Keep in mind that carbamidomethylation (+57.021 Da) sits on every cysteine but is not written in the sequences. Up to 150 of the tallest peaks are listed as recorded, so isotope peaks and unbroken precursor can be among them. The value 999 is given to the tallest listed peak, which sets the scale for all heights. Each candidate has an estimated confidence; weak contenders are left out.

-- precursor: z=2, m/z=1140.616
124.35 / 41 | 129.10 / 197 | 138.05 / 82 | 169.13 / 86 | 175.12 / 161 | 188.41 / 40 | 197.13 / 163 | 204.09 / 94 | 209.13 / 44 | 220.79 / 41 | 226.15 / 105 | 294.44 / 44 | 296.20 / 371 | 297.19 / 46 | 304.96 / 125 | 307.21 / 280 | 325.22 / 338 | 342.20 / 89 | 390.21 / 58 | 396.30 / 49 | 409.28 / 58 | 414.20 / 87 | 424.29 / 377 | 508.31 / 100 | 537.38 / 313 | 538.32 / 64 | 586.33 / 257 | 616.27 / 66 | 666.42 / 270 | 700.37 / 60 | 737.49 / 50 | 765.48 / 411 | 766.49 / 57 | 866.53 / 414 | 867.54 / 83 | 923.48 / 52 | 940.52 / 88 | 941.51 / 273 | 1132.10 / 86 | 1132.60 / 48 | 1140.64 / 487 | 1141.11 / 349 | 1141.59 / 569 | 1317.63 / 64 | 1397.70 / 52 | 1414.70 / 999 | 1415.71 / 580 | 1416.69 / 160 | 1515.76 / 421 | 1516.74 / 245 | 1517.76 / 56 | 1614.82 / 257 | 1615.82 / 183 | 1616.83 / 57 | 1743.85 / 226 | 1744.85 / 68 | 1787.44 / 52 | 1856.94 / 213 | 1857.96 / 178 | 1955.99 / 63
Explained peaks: 175.12 -> y1 +R | 390.21 -> y3 +TN | 586.33 -> y5 +PV | 700.37 -> y6 +N | 941.51 -> y8 +QI | 1317.63 -> y12 | 1414.70 -> y13 +P | 1515.76 -> y14 +T | 1614.82 -> y15 +V | 1743.85 -> y16 +E | 1856.94 -> y17 +L | 1955.99 -> y18 +V | 226.15 -> b2 +KP | 325.22 -> b3 +V | 424.29 -> b4 +V | 537.38 -> b5 +L | 666.42 -> b6 +E | 765.48 -> b7 +V | 866.53 -> b8 +T | 1397.70 -> y13-NH3 | 209.13 -> b2-NH3 | 307.21 -> b3-H2O | 737.49 -> a7 | 1132.10 -> parent-NH3^2 | 169.13 -> internal PV-CO | 197.13 -> internal PV | 296.20 -> internal PVV | 342.20 -> internal VLE | 409.28 -> internal PVVL | 538.32 -> internal PVVLE | 766.49 -> b7 13C | 867.54 -> b8 13C | 1132.60 -> parent-NH3^2 13C | 1415.71 -> y13 13C | 1615.82 -> y15 13C | 1616.83 -> y15 13C2 | 1744.85 -> y16 13C | 1857.96 -> y17 13C
Sequence: KPVVLEVTPGGFDQINPVTNR - 0.99
Mods: none
Formula: C102H166N28O31
Monoisotopic mass: 2279.2274 Da
Matched intensity: 72%
Cleavages seen: 13 of 20
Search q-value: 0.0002
From protein: DnaJ heat shock protein family (Hsp40) member C13 (Dnajc13, D4AFX7)
Location: 126-146
Precursor neutral mass: 2279.217 Da

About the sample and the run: Species of origin: Mus musculus. The sample: material: male germ cells; fraction: fraction 4. Proteolysis: trypsin. The fragmentation method was HCD, and the measurements were made on Q Exactive HF.